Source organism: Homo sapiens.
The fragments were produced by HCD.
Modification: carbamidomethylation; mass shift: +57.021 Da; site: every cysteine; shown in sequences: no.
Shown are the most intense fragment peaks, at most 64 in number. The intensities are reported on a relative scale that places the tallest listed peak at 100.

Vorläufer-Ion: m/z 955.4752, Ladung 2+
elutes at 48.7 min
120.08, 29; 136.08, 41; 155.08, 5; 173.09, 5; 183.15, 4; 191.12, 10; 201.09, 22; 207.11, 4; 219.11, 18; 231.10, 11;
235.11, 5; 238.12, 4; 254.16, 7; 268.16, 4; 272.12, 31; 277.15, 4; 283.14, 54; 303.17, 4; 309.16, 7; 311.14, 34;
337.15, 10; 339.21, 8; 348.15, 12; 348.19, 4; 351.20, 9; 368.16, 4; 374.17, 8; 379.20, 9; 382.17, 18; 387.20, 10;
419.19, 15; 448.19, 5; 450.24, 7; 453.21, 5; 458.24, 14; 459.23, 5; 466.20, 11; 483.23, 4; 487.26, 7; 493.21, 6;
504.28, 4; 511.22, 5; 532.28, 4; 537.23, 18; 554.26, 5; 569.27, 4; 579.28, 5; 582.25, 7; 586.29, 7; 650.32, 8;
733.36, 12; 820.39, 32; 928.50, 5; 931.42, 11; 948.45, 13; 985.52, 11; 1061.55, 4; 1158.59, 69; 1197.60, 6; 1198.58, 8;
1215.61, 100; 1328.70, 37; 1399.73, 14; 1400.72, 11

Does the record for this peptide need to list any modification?
None to report.

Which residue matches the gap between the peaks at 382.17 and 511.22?
Gap: 129.05 | Match: glutamate (E) | Residue mass: 129.04

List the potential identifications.
YFAEALGPLQSFQARPD (99%)

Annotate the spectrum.
120.08 → imm(F)
136.08 → imm(Y)
155.08 → internal-GP
173.09 → internal-AE-CO
191.12 → internal-FA-CO
201.09 → internal-AE
207.11 → internal-SF-CO
219.11 → internal-FA
231.10 → y(2)
235.11 → internal-SF
254.16 → internal-RP
268.16 → internal-LGP
272.12 → internal-AEA
283.14 → a(2)
311.14 → b(2)
348.15 → internal-FAE
382.17 → b(3)
387.20 → y(3)
419.19 → internal-FAEA
458.24 → y(4)
483.23 → a(4)
493.21 → b(4)-H2O
511.22 → b(4)
554.26 → a(5)
569.27 → y(5)-NH3
582.25 → b(5)
586.29 → y(5)
733.36 → y(6)
820.39 → y(7)
931.42 → y(8)-NH3
948.45 → y(8)
1061.55 → y(9)
1158.59 → y(10)
1197.60 → y(11)-H2O
1198.58 → y(11)-NH3
1215.61 → y(11)
1328.70 → y(12)
1399.73 → y(13)

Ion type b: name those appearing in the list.
b2, b3, b4 and b5.